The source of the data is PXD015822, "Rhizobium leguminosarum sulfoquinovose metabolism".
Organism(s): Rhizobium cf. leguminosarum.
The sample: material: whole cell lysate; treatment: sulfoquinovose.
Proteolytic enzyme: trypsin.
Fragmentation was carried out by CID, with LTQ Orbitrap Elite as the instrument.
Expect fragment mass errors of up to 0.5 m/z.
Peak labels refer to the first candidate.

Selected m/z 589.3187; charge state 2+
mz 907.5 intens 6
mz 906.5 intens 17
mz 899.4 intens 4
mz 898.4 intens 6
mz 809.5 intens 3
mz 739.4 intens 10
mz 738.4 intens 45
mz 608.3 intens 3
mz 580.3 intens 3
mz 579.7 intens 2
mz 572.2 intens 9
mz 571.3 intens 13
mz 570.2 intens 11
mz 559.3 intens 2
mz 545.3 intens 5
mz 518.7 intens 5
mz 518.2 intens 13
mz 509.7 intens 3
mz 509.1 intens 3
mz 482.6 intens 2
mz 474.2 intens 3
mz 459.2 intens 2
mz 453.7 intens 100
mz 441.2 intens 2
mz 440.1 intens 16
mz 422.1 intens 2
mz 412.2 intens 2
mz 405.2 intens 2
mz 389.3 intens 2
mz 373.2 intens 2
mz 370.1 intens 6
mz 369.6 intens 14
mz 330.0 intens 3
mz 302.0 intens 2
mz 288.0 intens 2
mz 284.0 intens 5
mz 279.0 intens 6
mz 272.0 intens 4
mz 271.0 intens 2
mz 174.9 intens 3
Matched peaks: 174.9 is y1, 272.0 is b3, 369.6 is y7++, 412.2 is a5, 422.1 is b5-H2O, 440.1 is b5, 441.2 is b5 iso1, 453.7 is y9++, 518.2 is y10++, 570.2 is y5, 608.3 is b7, 738.4 is y7, 739.4 is y7 iso1, 809.5 is y8, 906.5 is y9, 907.5 is y9 iso1
Best match: AAEPAPAPVQAR
Probability correct: 99%
PTMs: none
Formula: C51H84N16O16
Monoisotopic mass: 1176.6251 Da
Mass error: -1.9 ppm
Share of listed intensity explained: 73%
Cleavages seen: 6 of 11
Measured neutral mass: 1176.623 Da
Order not shown by the fragments: P6-A7, P8-A11